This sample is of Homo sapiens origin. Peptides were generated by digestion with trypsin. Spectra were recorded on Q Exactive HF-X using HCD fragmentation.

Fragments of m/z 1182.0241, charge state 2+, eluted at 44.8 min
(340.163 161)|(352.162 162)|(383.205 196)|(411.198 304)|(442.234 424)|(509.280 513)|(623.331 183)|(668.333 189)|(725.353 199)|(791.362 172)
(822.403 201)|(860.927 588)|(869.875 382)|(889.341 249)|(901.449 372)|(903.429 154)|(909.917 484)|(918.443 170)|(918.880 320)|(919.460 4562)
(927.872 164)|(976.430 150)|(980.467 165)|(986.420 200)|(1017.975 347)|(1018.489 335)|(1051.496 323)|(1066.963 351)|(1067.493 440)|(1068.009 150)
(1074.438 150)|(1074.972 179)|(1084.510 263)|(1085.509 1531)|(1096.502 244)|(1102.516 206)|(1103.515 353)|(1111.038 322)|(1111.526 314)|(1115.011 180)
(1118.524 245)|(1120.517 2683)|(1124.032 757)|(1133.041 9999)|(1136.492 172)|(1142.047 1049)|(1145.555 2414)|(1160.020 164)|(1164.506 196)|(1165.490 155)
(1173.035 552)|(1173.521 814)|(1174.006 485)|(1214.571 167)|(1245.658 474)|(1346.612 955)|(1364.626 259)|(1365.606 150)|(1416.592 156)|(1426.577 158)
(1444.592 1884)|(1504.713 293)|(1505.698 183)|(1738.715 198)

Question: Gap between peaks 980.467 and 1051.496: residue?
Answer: Peak-to-peak difference 71.029; matches alanine (A), residue mass 71.037.

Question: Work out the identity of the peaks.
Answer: y4 442.234, y6 668.333, y7 725.353, y8 822.403, y9 919.460, y11 1145.555, y16(2+) 909.917, b8 980.467, b9 1051.496, b12 1444.592, y9-H2O 901.449, y12-H3PO4 1214.571, y16-H3PO4(2+) 860.927, y17-H3PO4(2+) 918.443, b10-H3PO4 1120.517, b12-H3PO4 1346.612, b12-H2O 1426.577, a12 1416.592, p-H3PO4(2+) 1133.041, p-NH3(2+) 1173.521

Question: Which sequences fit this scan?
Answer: {"TEAQDLC(+57.02)R(+6.02)AS(+79.97)PEPPGPESSSR(+6.02)": "high"}

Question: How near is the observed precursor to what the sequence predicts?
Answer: The m/z calculates to 1182.0222, so the error is +1.6 ppm.

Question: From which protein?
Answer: 182 kDa tankyrase-1-binding protein (TNKS1BP1, Q9C0C2), residues 663 to 683.

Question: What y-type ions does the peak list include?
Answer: y4, y6, y7, y8, y9, y11 and y16.